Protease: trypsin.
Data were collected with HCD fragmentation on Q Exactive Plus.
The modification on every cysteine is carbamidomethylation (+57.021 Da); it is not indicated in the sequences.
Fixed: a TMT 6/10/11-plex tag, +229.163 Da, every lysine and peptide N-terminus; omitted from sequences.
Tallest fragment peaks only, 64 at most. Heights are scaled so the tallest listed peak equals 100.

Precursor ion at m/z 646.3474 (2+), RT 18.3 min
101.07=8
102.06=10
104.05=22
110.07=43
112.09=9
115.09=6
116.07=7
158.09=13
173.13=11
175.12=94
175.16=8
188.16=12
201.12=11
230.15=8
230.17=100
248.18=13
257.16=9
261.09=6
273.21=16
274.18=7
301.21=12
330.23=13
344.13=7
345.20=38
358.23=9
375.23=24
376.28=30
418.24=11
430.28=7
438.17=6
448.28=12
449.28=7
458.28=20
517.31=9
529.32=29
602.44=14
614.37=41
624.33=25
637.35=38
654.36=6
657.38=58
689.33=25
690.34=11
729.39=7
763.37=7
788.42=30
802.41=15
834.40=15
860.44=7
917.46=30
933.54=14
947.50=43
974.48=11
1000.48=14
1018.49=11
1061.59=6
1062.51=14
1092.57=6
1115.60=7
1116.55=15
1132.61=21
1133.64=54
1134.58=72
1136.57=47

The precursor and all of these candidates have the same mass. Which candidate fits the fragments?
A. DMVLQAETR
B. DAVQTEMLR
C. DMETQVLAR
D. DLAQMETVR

Candidate D, DLAQMETVR. Ion types: b and y; matched: 3 for A, 3 for B, 3 for C and 13 for D.

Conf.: confident
Peak labels: 175.12 = y1+; 274.18 = y2+; 375.23 = y3+; 763.37 = y6+; 834.40 = y7+; 947.50 = y8+; 345.20 = b1+; 458.28 = b2+; 529.32 = b3+; 657.38 = b4+; 788.42 = b5+; 917.46 = b6+; 1018.49 = b7+; 158.09 = y1-NH3+; 257.16 = y2-NH3+; 1000.48 = b7-H2O+; 430.28 = a2+; 637.35 = prec-H2O++; 101.07 = immonium Q; 102.06 = immonium E; 104.05 = immonium M; 112.09 = immonium R-NH3; 230.17 = intact tag